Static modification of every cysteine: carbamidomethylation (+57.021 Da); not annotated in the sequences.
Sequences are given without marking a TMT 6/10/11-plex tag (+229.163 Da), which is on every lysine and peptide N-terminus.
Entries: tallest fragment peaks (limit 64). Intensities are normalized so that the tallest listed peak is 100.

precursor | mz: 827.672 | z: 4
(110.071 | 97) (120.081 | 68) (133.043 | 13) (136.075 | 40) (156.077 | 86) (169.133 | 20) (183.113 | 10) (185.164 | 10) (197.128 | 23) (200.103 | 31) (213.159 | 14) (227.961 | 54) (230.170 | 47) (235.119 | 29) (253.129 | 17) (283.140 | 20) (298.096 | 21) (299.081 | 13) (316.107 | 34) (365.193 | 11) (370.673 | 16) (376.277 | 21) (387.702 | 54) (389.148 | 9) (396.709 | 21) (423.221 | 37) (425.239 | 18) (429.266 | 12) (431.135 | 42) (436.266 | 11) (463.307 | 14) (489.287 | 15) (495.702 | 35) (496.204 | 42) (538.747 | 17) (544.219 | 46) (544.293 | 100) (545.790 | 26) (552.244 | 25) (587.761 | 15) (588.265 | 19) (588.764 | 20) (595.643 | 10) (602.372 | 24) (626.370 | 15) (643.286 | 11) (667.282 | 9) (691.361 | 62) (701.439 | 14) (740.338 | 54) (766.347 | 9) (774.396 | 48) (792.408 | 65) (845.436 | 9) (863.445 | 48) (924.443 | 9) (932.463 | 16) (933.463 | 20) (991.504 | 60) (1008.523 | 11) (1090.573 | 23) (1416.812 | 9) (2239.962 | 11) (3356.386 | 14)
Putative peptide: GAADFTAQVIVLNHPGQIANGYTPVLDCH [0.99]
Mods: only the fixed ones
Calculated mass: 3306.6658 Da
Bond coverage: 14 of 28
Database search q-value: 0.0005
Measured neutral mass: 3306.659 Da
Peak identities: [(110.07, "Imm-H"), (120.08, "Imm-F"), (133.04, "Imm-C(cam)"), (136.08, "Imm-Y"), (156.08, "y1"), (169.13, "internal PV-CO"), (185.16, "internal VI-CO"), (197.13, "internal PV"), (200.10, "internal AQ"), (213.16, "internal VI"), (230.17, "cleaved tag"), (235.12, "internal HP"), (283.14, "internal PGQ"), (298.10, "y2-H2O"), (316.11, "y2"), (365.19, "internal LNH"), (370.67, "y6++"), (389.15, "internal LDC"), (425.24, "internal PVLD"), (429.27, "b3"), (431.14, "y3"), (544.22, "y4"), (544.29, "b4"), (588.27, "y10++"), (588.76, "y10++ iso1"), (643.29, "y5"), (691.36, "b5"), (740.34, "y6"), (774.40, "b6-H2O"), (792.41, "b6"), (845.44, "b7-H2O"), (863.45, "b7"), (991.50, "b8"), (1090.57, "b9")]

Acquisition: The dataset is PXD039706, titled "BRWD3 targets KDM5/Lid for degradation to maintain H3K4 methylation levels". Derived from Drosophila melanogaster. Recorded for this sample: material: embryos; time: 18-24 h after egg laying; extract: anti-HA immunoprecipitation; mixed conditions: BRWD3-HA IP and Oregon-R control IP, 3 replicates each. Digest: trypsin. The spectra come from Orbitrap Fusion, and fragmentation was by HCD.